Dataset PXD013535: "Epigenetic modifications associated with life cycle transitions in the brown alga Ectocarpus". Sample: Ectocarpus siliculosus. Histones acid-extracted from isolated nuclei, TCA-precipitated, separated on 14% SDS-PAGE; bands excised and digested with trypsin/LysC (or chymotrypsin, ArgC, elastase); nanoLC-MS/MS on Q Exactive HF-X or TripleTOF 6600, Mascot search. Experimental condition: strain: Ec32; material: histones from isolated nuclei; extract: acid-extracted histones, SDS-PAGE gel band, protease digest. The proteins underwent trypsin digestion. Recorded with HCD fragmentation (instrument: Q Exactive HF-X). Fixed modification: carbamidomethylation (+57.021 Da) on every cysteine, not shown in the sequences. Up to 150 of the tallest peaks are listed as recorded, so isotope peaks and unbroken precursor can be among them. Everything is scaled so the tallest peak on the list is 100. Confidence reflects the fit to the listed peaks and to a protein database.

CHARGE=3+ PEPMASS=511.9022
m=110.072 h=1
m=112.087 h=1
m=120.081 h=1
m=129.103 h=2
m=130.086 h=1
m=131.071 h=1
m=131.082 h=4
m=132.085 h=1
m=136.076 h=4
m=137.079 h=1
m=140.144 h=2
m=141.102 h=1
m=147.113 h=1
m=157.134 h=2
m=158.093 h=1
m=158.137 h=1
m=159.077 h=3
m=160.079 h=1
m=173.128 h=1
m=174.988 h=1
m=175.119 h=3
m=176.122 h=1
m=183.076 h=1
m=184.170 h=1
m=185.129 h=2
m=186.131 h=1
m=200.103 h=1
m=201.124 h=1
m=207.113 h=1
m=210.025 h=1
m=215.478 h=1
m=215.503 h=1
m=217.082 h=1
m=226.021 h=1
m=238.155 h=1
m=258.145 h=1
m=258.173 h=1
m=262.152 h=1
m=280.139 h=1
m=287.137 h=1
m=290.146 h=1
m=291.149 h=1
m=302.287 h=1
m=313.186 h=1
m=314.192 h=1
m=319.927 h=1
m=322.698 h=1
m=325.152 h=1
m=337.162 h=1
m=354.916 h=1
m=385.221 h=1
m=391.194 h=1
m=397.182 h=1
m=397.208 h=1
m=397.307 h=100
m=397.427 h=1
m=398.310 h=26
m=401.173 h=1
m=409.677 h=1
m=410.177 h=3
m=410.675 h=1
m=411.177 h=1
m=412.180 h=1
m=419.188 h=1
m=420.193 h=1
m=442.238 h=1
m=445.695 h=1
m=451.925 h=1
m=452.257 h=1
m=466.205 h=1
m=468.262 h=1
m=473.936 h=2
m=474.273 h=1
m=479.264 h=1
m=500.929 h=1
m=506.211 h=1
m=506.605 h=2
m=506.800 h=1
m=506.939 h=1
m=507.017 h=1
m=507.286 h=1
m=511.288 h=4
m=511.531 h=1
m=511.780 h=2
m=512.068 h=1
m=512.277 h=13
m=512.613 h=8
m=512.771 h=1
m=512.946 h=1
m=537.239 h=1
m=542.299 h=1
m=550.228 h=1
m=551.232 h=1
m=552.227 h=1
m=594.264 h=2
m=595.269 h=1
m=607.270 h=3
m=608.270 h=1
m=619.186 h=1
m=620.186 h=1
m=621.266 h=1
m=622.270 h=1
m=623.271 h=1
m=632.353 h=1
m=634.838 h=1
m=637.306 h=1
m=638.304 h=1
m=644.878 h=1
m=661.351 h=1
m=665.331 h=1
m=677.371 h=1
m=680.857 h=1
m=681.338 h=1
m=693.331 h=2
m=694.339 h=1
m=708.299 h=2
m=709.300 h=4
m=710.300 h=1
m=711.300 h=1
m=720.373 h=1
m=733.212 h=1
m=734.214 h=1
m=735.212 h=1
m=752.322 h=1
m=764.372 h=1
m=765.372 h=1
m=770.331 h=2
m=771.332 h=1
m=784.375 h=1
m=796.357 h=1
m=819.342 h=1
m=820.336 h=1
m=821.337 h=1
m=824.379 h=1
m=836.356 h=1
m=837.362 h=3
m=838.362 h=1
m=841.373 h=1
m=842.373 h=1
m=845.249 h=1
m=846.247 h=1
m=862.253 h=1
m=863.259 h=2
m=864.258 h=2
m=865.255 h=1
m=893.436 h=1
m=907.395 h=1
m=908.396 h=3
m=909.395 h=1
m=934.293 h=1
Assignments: {"136.076": "Imm-Y", "175.119": "y1+", "607.270": "y5+", "594.264": "b7+", "770.331": "y6+", "693.331": "b8+", "764.372": "b9+", "391.194": "y3+", "262.152": "y2+", "841.373": "y7+", "110.072": "Imm-H", "595.269": "b7+ iso1", "765.372": "b9+ iso1", "694.339": "b8+ iso1", "466.205": "b5+", "537.239": "b6+", "771.332": "y6+ iso1", "137.079": "Imm-Y iso1", "280.139": "b3+", "608.270": "y5+ iso1", "112.087": "Imm-R-NH3", "842.373": "y7+ iso1", "176.122": "y1+ iso1", "752.322": "y6-H2O+", "158.093": "y1-NH3+", "337.162": "b4+"}
Sequence: AAHGEAGVAYTDESR
Assignment confidence: 0.90
Formula: C63H96N20O25
Calculated monoisotopic mass: 1532.6855 Da
Error: -0.5 ppm
Explained intensity: 10%
Backbone bonds with an ion: 11 of 14
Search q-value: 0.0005
From protein: transketolase (Esi_0002_0327, D7FQF5)
Precursor neutral mass: 1532.685 Da
Termini: one end was not made by the enzyme